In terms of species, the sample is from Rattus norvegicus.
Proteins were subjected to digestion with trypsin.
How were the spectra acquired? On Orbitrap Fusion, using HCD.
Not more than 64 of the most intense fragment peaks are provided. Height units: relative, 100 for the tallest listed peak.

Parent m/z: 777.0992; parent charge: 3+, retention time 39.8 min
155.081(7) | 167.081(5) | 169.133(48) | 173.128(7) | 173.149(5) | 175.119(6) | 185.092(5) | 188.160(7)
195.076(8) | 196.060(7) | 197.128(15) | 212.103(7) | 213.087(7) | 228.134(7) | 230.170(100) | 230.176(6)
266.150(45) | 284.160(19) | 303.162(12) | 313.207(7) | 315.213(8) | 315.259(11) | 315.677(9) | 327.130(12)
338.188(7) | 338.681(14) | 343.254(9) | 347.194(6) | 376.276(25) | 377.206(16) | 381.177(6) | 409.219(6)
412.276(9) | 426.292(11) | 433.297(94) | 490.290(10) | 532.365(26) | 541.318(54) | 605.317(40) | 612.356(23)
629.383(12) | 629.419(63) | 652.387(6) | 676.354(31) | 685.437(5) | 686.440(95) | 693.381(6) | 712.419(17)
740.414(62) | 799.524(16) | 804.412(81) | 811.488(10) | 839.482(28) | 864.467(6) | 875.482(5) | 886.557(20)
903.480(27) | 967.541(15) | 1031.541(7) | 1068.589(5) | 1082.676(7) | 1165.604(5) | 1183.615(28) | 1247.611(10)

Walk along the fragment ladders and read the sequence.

Precursor (3+) at m/z 777.0992: neutral mass 2328.276 Da.

Series: y; read from: C-terminus; start: water plus a proton (19.018):
y1 376.276: +357.258 = K(+229.16)
y2 433.297: +57.021 = G
y3 532.365: +99.068 = V
y4 629.419: +97.054 = P
y5 686.440: +57.021 = G
y6 799.524: +113.084 = L/I
y7 886.557: +87.033 = S
y9 1082.676: +196.119 = a gap, perhaps P + V
The gap from the last y ion to the whole peptide (MH+) is 1246.61, which corresponds to a gap, left open

Series: b; read from: N-terminus; start: a proton (1.007):
b1 377.206: +376.199 = M(+15.99) with the terminal +229.16
b2 490.290: +113.084 = L/I
b3 605.317: +115.027 = D
b4 676.354: +71.037 = A
b5 804.412: +128.058 = Q
b6 903.480: +99.068 = V
b7 1031.541: +128.061 = Q
b9 1247.611: +216.070 = a gap, perhaps D + T, or E + S

That gives [TMT6plex]-M[Oxidation]LDAQVQ[216.070 Da][196.119 Da]SLGPVGK[TMT6plex]; these steps do not settle the rest. Read L as L or I.

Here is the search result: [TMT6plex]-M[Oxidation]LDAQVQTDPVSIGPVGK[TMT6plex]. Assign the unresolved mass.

216.070 Da is TD, whose residues add up to 216.075.
196.119 Da is PV, whose residues add up to 196.121.
Whole peptide: calculated 2328.276 Da, measured 2328.276.

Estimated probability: 0.99
Assigned peaks:
int(GP)	155.081
int(PV-CO)	169.133
int(DP-CO)	185.092
int(PV)	197.128
int(DP)	213.087
int(QV)	228.134
whole tag	230.170
int(PVS-H2O)	266.150
int(PVS)	284.160
y4(2+)	315.213
y1	376.276
b1	377.206
b2-CH4SO	426.292
y2	433.297
b2	490.290
y3	532.365
b3-CH4SO	541.318
b3	605.317
b4-CH4SO	612.356
y4	629.419
b4	676.354
y5	686.440
b5-CH4SO	740.414
y6	799.524
b5	804.412
b6-CH4SO	839.482
a6	875.482
y7	886.557
b6	903.480
b7-CH4SO	967.541
b7	1031.541
b8-CH4SO	1068.589
y9	1082.676
b9-CH4SO	1183.615
b9	1247.611